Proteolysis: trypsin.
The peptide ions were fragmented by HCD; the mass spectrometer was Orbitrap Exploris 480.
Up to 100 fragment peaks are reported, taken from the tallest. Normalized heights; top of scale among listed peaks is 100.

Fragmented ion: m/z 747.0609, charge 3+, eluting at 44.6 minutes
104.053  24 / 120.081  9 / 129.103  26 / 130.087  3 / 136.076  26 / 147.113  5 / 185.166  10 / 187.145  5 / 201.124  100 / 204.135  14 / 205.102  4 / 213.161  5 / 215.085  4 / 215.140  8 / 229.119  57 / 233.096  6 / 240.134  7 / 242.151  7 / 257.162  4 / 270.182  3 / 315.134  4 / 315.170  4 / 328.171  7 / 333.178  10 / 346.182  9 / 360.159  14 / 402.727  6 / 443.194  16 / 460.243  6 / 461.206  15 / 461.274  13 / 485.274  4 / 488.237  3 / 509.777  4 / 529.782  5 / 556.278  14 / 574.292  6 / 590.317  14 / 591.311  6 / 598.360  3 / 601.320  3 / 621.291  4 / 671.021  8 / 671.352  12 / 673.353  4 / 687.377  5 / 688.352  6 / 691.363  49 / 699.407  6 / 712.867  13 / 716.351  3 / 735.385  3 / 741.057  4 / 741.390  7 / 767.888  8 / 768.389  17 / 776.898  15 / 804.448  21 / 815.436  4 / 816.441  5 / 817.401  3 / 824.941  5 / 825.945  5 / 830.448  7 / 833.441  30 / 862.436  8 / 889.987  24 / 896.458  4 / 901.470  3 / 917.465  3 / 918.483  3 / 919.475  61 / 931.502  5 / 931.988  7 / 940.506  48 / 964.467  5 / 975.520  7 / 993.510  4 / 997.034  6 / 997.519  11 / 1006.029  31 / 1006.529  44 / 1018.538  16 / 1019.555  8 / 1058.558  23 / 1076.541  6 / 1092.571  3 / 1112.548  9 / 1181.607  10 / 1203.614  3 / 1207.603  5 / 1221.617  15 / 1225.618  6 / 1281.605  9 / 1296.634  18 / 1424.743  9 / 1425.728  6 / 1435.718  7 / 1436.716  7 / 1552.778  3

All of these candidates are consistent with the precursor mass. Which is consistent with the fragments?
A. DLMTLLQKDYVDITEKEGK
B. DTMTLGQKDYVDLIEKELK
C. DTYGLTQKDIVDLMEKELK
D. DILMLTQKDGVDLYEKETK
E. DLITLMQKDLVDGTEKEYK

Answer: A
Matches among the b and y ions: 34 for A, 1 for B, 1 for C, 15 for D and 14 for E.

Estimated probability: 0.99
Fragment ions: 104.053 imm M | 129.103 y1-H2O | 130.087 y1-NH3 | 136.076 imm Y | 147.113 y1 | 187.145 int. TL-CO | 201.124 a2 | 204.135 y2 | 205.102 int. MT-CO | 215.085 int. MT-H2O | 215.140 int. TL | 229.119 b2 | 233.096 int. MT | 242.151 int. LQ | 257.162 int. QK | 315.170 y3-H2O | 333.178 y3 | 346.182 y6(2+) | 360.159 b3 | 402.727 y7(2+) | 443.194 b4-H2O | 460.243 y8(2+) | 461.206 b4 | 461.274 y4 | 485.274 int. LQKD | 488.237 int. TEKE | 509.777 y9(2+) | 529.782 b9(2+) | 556.278 b5-H2O | 574.292 b5 | 590.317 y5 | 591.311 y10(2+) | 671.021 y17(3+) | 671.352 y17(3+) 13C | 673.353 y6-H2O | 687.377 b6 | 691.363 y6 | 712.867 y12(2+) | 741.057 prec-H2O(3+) | 741.390 prec-NH3(3+) | 767.888 y13-H2O(2+) | 768.389 y13-NH3(2+) | 776.898 y13(2+) | 804.448 y7 | 815.436 b7 | 833.441 y14(2+) | 889.987 y15(2+) | 901.470 y8-H2O | 919.475 y8 | 931.502 y16-H2O(2+) | 931.988 y16-NH3(2+) | 940.506 y16(2+) | 997.034 y17-H2O(2+) | 997.519 y17-NH3(2+) | 1006.029 y17(2+) | 1006.529 y17(2+) 13C | 1018.538 y9 | 1058.558 b9 | 1181.607 y10 | 1203.614 b10-H2O | 1221.617 b10 | 1296.634 y11 | 1424.743 y12 | 1435.718 b12 | 1436.716 b12 13C | 1552.778 y13